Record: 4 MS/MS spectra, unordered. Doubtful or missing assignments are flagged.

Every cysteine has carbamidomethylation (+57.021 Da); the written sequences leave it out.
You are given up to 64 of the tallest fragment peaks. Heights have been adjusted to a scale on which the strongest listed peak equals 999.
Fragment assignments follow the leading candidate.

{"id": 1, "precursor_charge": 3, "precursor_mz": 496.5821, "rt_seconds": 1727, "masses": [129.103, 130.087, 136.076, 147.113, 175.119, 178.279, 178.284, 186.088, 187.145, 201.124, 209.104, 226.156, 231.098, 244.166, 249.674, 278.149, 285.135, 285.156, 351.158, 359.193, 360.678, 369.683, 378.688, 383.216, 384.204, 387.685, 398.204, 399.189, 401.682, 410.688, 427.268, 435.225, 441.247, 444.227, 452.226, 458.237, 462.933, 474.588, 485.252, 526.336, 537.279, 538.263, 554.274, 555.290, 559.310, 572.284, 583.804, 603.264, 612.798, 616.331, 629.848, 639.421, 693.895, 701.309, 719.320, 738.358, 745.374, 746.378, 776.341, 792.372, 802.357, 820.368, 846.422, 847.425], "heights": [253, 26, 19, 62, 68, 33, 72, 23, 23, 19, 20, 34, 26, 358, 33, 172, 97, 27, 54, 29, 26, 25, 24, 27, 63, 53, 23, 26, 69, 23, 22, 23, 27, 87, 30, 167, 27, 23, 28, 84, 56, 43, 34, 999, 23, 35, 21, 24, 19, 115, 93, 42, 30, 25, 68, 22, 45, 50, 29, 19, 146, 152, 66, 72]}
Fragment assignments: 175.12 = y1 | 201.12 = internal VT | 278.15 = y5++ | 285.14 = b2 | 351.16 = b6-H2O++ | 384.20 = b3 | 401.68 = b7-H2O++ | 410.69 = b7++ | 458.24 = y4 | 485.25 = b4 | 537.28 = y5-H2O | 538.26 = y5-NH3 | 554.27 = b5-H2O | 555.29 = y5 | 572.28 = b5 | 701.31 = b6-H2O | 719.32 = b6 | 792.37 = a7 | 802.36 = b7-H2O | 820.37 = b7
Top candidate: FHVTSM(ox)TLPPGER (prob. 99%)
Residues the ladder does not order: F1-H2, P10-E12

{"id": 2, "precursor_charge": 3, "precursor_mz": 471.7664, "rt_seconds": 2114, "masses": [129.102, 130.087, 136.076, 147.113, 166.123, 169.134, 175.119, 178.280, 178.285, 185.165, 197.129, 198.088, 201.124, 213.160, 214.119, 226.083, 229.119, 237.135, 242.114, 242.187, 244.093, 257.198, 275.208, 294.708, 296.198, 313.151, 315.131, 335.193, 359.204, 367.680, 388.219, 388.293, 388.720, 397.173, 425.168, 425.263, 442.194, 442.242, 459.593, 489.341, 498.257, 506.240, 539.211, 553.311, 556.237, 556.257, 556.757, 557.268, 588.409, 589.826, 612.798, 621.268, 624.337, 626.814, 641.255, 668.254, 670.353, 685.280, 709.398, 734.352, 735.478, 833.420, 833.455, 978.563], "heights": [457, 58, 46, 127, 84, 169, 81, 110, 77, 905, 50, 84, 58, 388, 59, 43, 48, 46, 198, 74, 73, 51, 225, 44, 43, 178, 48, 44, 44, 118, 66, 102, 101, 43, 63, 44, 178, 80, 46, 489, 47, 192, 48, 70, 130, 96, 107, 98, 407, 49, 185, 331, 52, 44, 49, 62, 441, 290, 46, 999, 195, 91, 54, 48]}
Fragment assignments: -
Top candidate: not identified

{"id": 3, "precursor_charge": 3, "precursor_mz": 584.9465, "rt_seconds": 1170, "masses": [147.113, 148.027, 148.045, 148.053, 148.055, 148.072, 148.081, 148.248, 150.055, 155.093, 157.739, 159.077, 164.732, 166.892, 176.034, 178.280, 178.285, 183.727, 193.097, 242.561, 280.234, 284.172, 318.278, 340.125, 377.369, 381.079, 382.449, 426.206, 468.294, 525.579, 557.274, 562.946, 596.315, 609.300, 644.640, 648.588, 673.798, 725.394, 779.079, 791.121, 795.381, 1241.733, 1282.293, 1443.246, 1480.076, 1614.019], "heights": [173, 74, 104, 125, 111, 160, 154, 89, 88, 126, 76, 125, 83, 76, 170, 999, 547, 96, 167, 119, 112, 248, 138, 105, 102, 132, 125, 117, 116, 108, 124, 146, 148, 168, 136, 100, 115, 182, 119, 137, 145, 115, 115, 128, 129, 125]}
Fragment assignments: -
Top candidate: no confident match

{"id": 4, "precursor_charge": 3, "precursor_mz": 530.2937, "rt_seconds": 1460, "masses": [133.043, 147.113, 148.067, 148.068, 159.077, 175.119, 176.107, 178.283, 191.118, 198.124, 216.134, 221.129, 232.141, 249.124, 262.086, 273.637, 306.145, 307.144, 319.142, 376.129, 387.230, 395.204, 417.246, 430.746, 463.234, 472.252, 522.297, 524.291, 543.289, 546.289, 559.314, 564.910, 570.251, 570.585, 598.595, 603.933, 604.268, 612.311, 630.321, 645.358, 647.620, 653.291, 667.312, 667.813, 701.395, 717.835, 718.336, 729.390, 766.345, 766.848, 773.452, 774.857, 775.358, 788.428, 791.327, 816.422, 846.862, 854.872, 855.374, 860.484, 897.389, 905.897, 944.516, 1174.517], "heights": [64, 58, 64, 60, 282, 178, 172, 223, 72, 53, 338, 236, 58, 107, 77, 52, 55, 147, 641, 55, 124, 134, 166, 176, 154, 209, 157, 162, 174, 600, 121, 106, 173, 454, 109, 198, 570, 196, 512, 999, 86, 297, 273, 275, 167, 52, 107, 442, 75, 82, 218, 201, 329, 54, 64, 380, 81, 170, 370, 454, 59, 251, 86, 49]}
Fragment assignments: 159.08 = internal AS | 175.12 = y1 | 198.12 = internal SK-H2O | 216.13 = internal SK | 387.23 = y6++ | 417.25 = y3 | 430.75 = y7++ | 472.25 = b4 | 522.30 = b10++ | 524.29 = p-H2O+++ | 543.29 = b5 | 546.29 = y4 | 559.31 = y10++ | 612.31 = b6-H2O | 630.32 = b6 | 645.36 = y5 | 701.40 = a7 | 729.39 = b7 | 773.45 = y6 | 788.43 = a8 | 816.42 = b8 | 860.48 = y7 | 944.52 = b9
Top candidate: RLSDASVSKVEIER (prob. 99%)
Residues the ladder does not order: R1-D4, I12-E13

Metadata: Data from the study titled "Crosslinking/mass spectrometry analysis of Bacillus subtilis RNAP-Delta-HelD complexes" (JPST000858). Crosslinking mass spectrometry was used to probe how binding of the delta subunit and HelD reshapes Bacillus subtilis RNA polymerase. RNAP purified from a helD/rpoE deletion strain was assembled alone, with delta, with HelD, or with both. Each complex was crosslinked with sulfo-SDA and analysed unfractionated and as size-exclusion fractions enriched for crosslinked peptides. Sulfo-SDA photo-crosslinking, SDS-PAGE band excision, in-gel digestion, StageTip desalting; 10% injected directly, 90% SEC-fractionated (Superdex Peptide); C18 nanoLC, Orbitrap Fusion Lumos DDA, HCD, charge 3-7+. The sample was digested using trypsin. Spectra from Orbitrap Fusion Lumos.